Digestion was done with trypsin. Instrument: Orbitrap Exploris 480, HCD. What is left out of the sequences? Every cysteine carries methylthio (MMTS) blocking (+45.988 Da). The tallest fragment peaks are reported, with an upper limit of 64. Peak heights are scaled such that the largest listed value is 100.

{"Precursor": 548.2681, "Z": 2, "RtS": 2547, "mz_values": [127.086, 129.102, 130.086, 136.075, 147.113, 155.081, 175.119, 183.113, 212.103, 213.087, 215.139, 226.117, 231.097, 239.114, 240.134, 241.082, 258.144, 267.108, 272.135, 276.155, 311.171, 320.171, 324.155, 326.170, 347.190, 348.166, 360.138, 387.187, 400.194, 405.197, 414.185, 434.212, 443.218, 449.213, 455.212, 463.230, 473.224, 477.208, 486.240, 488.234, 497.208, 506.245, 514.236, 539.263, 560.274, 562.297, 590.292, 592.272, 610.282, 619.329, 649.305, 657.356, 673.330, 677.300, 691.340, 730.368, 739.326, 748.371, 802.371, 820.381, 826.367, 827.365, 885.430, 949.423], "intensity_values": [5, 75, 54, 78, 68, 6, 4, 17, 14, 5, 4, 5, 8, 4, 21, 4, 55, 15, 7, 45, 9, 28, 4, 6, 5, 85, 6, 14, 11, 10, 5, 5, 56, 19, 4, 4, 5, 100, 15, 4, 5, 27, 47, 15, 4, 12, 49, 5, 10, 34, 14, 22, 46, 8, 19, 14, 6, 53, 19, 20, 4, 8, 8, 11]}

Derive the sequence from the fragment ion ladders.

The precursor ion (m/z 548.2681, charge 2+) has a neutral mass of 1094.522 Da.

y ladder (C-terminus first), start = water + proton (19.018):
y1 147.113: +128.095 = K
y2 276.155: +129.042 = E
y3 405.197: +129.042 = E
y4 506.245: +101.048 = T
y5 619.329: +113.084 = L/I
y6 748.371: +129.042 = E
y7 885.430: +137.059 = H
Last y ion to MH+: 210.10 = an unread stretch

b series, reading in from the N-terminus, initial value a proton (1.007):
b(n) 348.166: +347.159 = an unread stretch
b(n) 477.208: +129.042 = E
b(n) 590.292: +113.084 = L/I
b(n) 691.340: +101.048 = T
b(n) 820.381: +129.041 = E
b(n) 949.423: +129.042 = E
MH+ less water exceeds the last b ion by 128.10, corresponding to K

Together the steps give [gap 210.10]HELTEEK, with each open stretch written as its mass. Leu and Ile weigh the same, so both are written L.

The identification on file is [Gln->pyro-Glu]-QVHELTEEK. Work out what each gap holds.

The gap of 210.10 is [Gln->pyro-Glu]-QV, calculated 210.100.
Its calculated mass is 1094.524 Da, and the precursor gives 1094.522.

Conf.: 0.99
Peak labels: y1-H2O (129.10), y1-NH3 (130.09), y1 (147.11), a2 (183.11), internal TE-H2O (213.09), internal LT (215.14), internal TE (231.10), internal HE-CO (239.11), y2-H2O (258.14), internal HE (267.11), y2 (276.16), a3 (320.17), b3 (348.17), internal TEE (360.14), y3-H2O (387.19), y3 (405.20), y7-H2O++ (434.21), y7++ (443.22), a4 (449.21), internal ELTE (473.22), b4 (477.21), y4-H2O (488.23), y4 (506.25), precursor-H2O++ (539.26), a5 (562.30), b5 (590.29), y5 (619.33), b6-H2O (673.33), b6 (691.34), y6-H2O (730.37), y6 (748.37), b7-H2O (802.37), b7 (820.38), y7 (885.43), b8 (949.42)